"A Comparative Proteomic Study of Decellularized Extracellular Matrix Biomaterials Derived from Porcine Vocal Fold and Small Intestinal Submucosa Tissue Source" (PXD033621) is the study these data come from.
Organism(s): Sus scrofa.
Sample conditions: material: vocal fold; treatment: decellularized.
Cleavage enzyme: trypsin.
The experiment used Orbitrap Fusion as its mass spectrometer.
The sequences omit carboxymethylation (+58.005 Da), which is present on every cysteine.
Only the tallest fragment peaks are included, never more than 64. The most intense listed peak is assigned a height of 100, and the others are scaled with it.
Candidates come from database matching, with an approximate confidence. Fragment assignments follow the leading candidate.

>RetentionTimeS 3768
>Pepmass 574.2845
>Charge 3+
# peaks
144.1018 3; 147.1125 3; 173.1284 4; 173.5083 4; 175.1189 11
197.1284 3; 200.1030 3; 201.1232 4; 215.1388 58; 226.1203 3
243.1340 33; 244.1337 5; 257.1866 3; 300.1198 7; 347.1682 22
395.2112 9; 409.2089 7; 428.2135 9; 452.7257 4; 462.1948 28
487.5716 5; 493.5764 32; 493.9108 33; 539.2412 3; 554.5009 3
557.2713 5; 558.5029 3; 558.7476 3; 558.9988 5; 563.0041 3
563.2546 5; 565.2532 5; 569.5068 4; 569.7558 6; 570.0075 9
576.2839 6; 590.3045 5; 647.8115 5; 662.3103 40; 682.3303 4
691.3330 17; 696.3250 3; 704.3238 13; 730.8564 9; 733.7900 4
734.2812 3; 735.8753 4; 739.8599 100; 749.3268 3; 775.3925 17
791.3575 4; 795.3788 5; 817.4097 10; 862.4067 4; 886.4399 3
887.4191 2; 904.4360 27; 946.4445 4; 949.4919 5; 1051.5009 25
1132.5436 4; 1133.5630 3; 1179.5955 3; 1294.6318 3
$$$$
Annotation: 739.86: y13++, 215.14: a2, 662.31: y6, 243.13: b2, 493.91: y13+++ isotope, 493.58: y13+++, 462.19: y4, 904.44: y8, 1051.50: y9, 347.17: y3, 775.39: y7, 691.33: y12++, 704.32: int(PSDKFE), 175.12: y1, 817.41: b7, 428.21: int(PSDK), 730.86: y13-H2O++, 409.21: b7++, 300.12: int(PSD), 795.38: y14-H2O++, 647.81: y11++, 557.27: y5-H2O, 590.30: y10++, 946.44: b8, 173.13: int(IS-CO), 682.33: y12-H2O++, 452.73: y8++, 201.12: int(IS), 1179.60: y10, 1294.63: y11, 887.42: y8-NH3
ID: LEPSDKFEISIDGDR
Match confidence: firm
Mods: none | Chemical formula: C74H117N19O28 | Theoretical neutral mass: 1719.8315 Da | Precursor error: +0.1 ppm | Bonds covered: 11 of 14 | Protein match: Titin (A0A480SN35) | Protein positions: 4164-4178 | Taxon: Sus scrofa | Measured neutral mass: 1719.832 Da | Residues whose order the peaks leave open: L1-E2, S10-I11, G13-D14